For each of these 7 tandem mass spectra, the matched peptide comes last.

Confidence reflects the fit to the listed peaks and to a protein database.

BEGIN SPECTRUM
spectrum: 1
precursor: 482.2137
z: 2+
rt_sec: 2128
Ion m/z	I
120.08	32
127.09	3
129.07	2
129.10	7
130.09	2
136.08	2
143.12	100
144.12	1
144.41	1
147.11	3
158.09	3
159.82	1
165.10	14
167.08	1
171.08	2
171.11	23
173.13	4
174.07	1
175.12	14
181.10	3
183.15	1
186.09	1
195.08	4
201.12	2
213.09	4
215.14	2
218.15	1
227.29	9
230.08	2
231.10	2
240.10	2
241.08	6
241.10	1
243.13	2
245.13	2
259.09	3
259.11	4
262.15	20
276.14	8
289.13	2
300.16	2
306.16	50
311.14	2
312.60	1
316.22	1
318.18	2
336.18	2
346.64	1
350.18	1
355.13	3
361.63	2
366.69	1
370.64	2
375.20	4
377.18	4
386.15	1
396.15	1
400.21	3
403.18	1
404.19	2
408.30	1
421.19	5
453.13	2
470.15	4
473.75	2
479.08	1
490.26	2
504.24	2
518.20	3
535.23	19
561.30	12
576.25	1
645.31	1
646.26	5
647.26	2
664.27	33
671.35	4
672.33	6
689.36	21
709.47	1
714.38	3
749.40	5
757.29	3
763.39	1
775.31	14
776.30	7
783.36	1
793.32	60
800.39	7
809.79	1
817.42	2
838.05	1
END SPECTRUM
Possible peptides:
- GLEENDMR (99%)
Molecular formula: C37H62N12O16S; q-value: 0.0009
Peaks accounted for: 175.12 (y1); 306.16 (y2); 421.19 (y3); 535.23 (y4); 664.27 (y5); 793.32 (y6); 171.11 (b2); 300.16 (b3); 158.09 (y1-NH3); 289.13 (y2-NH3); 403.18 (y3-H2O); 518.20 (y4-NH3); 646.26 (y5-H2O); 775.31 (y6-H2O); 143.12 (a2); 215.14 (int LE-CO); 230.08 (int ND); 231.10 (int EE-CO); 241.08 (int EE-H2O); 243.13 (int LE); 259.09 (int EE)

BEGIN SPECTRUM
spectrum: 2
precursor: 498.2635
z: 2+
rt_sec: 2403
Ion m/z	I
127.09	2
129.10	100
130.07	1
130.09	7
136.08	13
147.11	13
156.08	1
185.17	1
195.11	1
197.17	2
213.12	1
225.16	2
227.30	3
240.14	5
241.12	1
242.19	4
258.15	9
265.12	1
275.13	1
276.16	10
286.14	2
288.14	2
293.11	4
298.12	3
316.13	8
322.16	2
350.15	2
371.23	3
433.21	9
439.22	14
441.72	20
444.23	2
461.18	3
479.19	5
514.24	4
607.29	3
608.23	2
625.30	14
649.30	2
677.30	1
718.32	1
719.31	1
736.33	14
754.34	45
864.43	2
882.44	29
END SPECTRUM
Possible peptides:
- IKEWYEK (90%)
Molecular formula: C48H70N10O13
Peaks accounted for: 147.11 (y1); 276.16 (y2); 439.22 (y3); 625.30 (y4); 754.34 (y5); 882.44 (y6); 441.72 (y6²⁺); 242.19 (b2); 371.23 (b3); 129.10 (y1-H2O); 130.09 (y1-NH3); 258.15 (y2-H2O); 607.29 (y4-H2O); 736.33 (y5-H2O); 864.43 (y6-H2O); 433.21 (y6-NH3²⁺); 225.16 (b2-NH3); 265.12 (int YE-CO); 288.14 (int EW-CO); 293.11 (int YE); 298.12 (int EW-H2O); 316.13 (int EW); 322.16 (int WY-CO); 350.15 (int WY); 444.23 (int KEW); 461.18 (int EWY-H2O); 479.19 (int EWY); 136.08 (imm. Y)

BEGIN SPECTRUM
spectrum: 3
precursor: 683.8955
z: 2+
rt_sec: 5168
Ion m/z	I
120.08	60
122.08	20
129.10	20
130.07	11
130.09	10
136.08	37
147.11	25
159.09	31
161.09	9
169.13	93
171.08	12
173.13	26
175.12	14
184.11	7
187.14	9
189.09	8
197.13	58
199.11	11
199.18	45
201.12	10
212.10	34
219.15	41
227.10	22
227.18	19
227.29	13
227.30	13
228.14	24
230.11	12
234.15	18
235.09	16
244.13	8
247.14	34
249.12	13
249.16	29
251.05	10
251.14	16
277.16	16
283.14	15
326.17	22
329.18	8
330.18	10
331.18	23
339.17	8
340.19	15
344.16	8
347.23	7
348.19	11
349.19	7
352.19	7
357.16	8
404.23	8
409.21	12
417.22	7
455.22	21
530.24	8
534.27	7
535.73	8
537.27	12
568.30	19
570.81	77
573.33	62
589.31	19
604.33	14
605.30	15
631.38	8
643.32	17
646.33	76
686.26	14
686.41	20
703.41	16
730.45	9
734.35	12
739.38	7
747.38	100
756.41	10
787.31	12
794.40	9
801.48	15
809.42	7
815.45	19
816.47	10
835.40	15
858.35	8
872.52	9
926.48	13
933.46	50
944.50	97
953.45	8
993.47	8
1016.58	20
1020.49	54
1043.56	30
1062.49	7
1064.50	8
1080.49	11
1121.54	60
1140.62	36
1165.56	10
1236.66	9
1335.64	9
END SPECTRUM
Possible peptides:
- LLPVEELPEISK (99%)
Molecular formula: C63H107N13O20; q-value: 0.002
Peaks accounted for: 147.11 (y1); 234.15 (y2); 347.23 (y3); 573.33 (y5); 686.41 (y6); 815.45 (y7); 944.50 (y8); 1043.56 (y9); 1140.62 (y10); 570.81 (y10²⁺); 227.18 (b2); 129.10 (y1-H2O); 130.09 (y1-NH3); 926.48 (y8-H2O); 199.18 (a2); 326.17 (int PVE); 340.19 (int ELP); 455.22 (int PVEE); 568.30 (int PVEEL)

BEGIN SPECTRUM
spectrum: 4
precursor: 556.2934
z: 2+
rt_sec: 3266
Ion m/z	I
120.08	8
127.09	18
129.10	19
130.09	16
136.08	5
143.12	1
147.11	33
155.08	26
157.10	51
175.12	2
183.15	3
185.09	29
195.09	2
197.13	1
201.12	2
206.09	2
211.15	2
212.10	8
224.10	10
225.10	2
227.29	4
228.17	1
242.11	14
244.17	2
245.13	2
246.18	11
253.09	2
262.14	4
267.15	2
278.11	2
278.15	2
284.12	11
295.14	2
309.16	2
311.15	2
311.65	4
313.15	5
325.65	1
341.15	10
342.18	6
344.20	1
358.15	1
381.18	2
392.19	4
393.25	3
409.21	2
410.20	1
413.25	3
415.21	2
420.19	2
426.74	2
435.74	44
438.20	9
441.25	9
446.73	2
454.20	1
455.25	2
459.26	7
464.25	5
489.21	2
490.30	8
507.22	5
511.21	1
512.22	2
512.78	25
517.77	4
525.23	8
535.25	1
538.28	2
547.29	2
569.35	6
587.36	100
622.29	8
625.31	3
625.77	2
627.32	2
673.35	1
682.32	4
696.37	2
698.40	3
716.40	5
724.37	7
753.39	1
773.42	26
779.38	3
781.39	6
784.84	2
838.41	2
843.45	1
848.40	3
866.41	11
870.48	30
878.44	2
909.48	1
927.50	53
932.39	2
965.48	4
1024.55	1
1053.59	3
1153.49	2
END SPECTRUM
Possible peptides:
- SPGPGEPPFVK (99%)
Molecular formula: C52H78N12O15; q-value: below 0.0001
Peaks accounted for: 147.11 (y1); 246.18 (y2); 393.25 (y3); 490.30 (y4); 587.36 (y5); 716.40 (y6); 773.42 (y7); 870.48 (y8); 435.74 (y8²⁺); 927.50 (y9); 464.25 (y9²⁺); 1024.55 (y10); 512.78 (y10²⁺); 185.09 (b2); 242.11 (b3); 525.23 (b6); 622.29 (b7); 866.41 (b9); 965.48 (b10); 129.10 (y1-H2O); 130.09 (y1-NH3); 228.17 (y2-H2O); 698.40 (y6-H2O); 426.74 (y8-H2O²⁺); 909.48 (y9-H2O); 455.25 (y9-H2O²⁺); 224.10 (b3-H2O); 507.22 (b6-H2O); 848.40 (b9-H2O); 157.10 (a2); 838.41 (a9); 547.29 (precursor-H2O²⁺); 127.09 (int PG-CO); 155.08 (int PG); 212.10 (int GPG); 245.13 (int PF); 284.12 (int PGE); 309.16 (int PGPG); 341.15 (int GPGE); 342.18 (int PPF); 344.20 (int PFV); 381.18 (int PGEP); 438.20 (int PGPGE); 441.25 (int PPFV); 535.25 (int PGPGEP); 120.08 (imm. F)

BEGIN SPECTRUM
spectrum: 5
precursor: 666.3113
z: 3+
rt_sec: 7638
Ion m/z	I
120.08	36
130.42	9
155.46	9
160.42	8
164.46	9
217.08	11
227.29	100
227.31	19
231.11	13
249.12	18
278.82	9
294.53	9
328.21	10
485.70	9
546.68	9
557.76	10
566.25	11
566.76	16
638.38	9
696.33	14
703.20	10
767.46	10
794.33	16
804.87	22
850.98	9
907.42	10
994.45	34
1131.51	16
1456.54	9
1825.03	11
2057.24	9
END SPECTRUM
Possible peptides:
- EFLSELFHSIC(mmts)NNEIR (90%)
Molecular formula: C87H133N23O27S2; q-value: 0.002
Peaks accounted for: 794.33 (y6); 907.42 (y7); 994.45 (y8); 1131.51 (y9); 566.25 (y9²⁺); 696.33 (y11²⁺); 249.12 (a2); 120.08 (imm. F)

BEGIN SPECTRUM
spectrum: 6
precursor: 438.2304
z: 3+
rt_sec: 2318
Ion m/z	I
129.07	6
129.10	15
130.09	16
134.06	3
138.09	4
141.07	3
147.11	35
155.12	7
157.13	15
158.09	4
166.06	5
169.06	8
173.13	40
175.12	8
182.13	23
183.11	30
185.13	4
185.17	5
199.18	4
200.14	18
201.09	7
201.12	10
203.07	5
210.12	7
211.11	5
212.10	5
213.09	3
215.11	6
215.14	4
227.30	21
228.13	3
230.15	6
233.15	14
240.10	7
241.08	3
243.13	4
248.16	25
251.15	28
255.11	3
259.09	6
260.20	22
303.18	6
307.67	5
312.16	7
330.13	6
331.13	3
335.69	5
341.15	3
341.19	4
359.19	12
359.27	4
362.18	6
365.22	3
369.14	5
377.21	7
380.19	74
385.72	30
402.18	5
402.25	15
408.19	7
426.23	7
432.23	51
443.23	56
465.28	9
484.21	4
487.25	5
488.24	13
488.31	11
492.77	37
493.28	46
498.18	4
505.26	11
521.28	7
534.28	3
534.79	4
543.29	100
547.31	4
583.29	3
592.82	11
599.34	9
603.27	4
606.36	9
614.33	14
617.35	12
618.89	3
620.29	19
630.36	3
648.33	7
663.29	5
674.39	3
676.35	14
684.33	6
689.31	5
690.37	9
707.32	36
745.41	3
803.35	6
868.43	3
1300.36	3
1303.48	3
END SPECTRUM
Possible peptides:
- LHEILSDQETK (99%)
Molecular formula: C56H93N15O21; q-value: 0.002
Peaks accounted for: 147.11 (y1); 248.16 (y2); 377.21 (y3); 505.26 (y4); 620.29 (y5); 707.32 (y6); 251.15 (b2); 380.19 (b3); 493.28 (b4); 606.36 (b5); 129.10 (y1-H2O); 130.09 (y1-NH3); 230.15 (y2-H2O); 359.19 (y3-H2O); 487.25 (y4-H2O); 488.24 (y4-NH3); 603.27 (y5-NH3); 689.31 (y6-H2O); 362.18 (b3-H2O); 465.28 (a4); 331.13 (int SDQ)

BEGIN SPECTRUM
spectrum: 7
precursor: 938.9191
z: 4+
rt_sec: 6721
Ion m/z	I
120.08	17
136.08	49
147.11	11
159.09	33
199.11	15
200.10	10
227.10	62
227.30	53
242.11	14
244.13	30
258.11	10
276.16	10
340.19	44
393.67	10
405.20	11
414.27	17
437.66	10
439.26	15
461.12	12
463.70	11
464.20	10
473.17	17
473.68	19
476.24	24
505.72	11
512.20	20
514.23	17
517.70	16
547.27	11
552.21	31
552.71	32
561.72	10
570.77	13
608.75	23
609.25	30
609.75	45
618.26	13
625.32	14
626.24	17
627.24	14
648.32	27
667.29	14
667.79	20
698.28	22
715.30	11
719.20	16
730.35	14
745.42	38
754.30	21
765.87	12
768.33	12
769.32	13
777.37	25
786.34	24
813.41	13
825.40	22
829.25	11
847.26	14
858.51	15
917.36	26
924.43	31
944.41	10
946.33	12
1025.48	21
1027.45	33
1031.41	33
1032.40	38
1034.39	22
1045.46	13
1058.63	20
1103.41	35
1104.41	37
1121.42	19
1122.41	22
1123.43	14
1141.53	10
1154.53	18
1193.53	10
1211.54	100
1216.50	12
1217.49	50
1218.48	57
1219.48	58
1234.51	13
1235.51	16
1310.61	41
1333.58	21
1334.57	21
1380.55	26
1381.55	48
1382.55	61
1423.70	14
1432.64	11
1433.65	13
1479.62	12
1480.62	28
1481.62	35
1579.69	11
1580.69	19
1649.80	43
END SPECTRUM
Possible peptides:
- QASGEGNAASATIQEEDDDDVPELVGETFETAAEEK (99%)
Molecular formula: C154H238N40O69; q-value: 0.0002
Peaks accounted for: 147.11 (y1); 276.16 (y2); 405.20 (y3); 476.24 (y4); 547.27 (y5); 648.32 (y6); 777.37 (y7); 924.43 (y8); 1025.48 (y9); 1154.53 (y10); 1211.54 (y11); 1310.61 (y12); 1423.70 (y13); 1649.80 (y15); 825.40 (y15²⁺); 200.10 (b2); 715.30 (b8); 786.34 (b9); 944.41 (b11); 1045.46 (b12); 1193.53 (y11-H2O); 627.24 (b7-NH3); 698.28 (b8-NH3); 768.33 (b9-H2O); 769.32 (b9-NH3); 1027.45 (b12-H2O); 244.13 (int TAA); 340.19 (int PEL); 439.26 (int VPEL); 461.12 (int DDDD); 625.32 (int PELVGE); 120.08 (imm. F)

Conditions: Sample species: Arabidopsis thaliana. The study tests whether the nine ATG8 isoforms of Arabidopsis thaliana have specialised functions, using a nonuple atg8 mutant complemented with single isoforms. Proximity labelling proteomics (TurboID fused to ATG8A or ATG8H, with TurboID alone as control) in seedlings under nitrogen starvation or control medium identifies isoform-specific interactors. Seedlings in ½ MS or nitrogen-free ½ MS overnight, 50 µM biotin 1 h; streptavidin pull-down, on-bead trypsin digestion; nanoLC C18 120 min gradient, Orbitrap Exploris 480 DDA with FAIMS (CV −45/−60/−75 V). Recorded for this sample: strain: Col-0; material: seedlings, 7-day-old; extract: streptavidin pull-down of biotinylated proteins, on-bead trypsin digest. Protein cleavage by trypsin. Fragmentation was carried out by HCD, with Orbitrap Exploris 480 as the instrument.